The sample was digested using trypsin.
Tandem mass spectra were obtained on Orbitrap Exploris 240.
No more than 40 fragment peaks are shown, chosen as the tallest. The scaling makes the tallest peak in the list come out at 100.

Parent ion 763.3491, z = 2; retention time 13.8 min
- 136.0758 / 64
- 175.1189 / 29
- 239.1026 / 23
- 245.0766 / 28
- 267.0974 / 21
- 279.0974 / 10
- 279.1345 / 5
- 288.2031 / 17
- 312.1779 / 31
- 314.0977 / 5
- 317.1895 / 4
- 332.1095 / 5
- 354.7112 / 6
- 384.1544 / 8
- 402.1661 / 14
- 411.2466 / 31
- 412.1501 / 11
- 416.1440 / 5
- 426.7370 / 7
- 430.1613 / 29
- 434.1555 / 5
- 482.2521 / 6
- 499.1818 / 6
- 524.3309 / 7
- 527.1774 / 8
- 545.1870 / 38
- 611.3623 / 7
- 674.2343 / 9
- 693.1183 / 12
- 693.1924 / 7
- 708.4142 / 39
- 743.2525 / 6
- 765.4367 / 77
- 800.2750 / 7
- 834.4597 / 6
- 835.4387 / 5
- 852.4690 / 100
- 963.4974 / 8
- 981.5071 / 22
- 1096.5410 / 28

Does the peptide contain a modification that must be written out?
No modifications to list.

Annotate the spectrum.
- 136.0758: imm. Y
- 175.1189: y1
- 245.0766: DE internal
- 279.0974: YD internal
- 312.1779: y2
- 314.0977: DES-H2O internal
- 332.1095: DES internal
- 354.7112: y6^2+
- 411.2466: y3
- 426.7370: y8^2+
- 482.2521: y9-H2O^2+
- 524.3309: y4
- 611.3623: y5
- 708.4142: y6
- 765.4367: y7
- 834.4597: y8-H2O
- 835.4387: y8-NH3
- 852.4690: y8
- 963.4974: y9-H2O
- 981.5071: y9
- 1096.5410: y10

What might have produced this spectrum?
HEYDESGPSIVHR
Assignment confidence: good, 90%

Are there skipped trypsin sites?
No, none.